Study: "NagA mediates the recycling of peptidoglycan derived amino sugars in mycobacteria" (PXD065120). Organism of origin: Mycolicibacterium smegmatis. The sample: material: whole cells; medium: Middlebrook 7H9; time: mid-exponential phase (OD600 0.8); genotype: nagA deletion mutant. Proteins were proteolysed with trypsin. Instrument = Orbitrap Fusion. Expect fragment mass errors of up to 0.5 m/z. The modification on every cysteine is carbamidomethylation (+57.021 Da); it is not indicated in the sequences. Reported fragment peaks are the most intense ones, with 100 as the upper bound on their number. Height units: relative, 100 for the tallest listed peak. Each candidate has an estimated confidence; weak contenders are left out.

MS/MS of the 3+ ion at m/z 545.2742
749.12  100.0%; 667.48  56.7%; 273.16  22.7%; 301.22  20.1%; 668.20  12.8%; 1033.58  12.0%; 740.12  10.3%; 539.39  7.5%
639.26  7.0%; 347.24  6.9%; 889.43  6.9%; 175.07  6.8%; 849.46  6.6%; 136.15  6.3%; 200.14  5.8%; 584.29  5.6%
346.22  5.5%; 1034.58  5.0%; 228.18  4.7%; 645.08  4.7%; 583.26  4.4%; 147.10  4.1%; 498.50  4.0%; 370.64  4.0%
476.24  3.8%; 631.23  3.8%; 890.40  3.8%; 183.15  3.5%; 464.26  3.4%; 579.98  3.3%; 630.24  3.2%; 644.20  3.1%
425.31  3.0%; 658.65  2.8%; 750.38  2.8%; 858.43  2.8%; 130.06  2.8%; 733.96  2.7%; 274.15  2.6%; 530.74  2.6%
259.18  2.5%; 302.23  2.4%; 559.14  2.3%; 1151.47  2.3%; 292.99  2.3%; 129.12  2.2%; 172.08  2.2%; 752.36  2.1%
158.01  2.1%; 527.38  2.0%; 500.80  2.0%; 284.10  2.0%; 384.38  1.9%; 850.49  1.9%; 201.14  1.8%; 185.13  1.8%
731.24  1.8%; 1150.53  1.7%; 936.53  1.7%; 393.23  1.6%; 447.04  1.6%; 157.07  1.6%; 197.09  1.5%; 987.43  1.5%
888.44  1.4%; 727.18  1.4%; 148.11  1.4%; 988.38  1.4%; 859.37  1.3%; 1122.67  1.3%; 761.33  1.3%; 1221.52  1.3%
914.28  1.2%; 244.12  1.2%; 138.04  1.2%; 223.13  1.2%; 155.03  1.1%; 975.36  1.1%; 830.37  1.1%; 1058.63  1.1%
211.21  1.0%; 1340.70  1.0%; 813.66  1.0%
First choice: HYSGRPSPLYEATR
Est. probability: 99%
Other candidates: none found
Molecular formula: C72H108N22O22
Monoisotopic mass: 1632.8009 Da
Precursor mass error: -0.1 ppm
Explained intensity: 65%
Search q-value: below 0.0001
Protein match: Tryptophan synthase beta chain (trpB, I7G1G4)
Protein positions: 72-85
Measured neutral mass: 1632.801 Da
Peak identities: 749.12 is y13 2+, 667.48 is y12 2+, 273.16 is a2, 301.22 is b2 or b5 2+, 1033.58 is y9, 740.12 is y13-H2O 2+, 639.26 is y5, 347.24 is y3, 175.07 is y1, 849.46 is y7, 136.15 is Y immonium, 584.29 is b5-NH3, 1034.58 is y9 isotope, 583.26 is b5-H2O, 498.50 is b9 2+, 476.24 is y4, 579.98 is b10 2+, 425.31 is y7 2+, 259.18 is y2-NH3, 752.36 is y6, 850.49 is y7 isotope, 936.53 is y8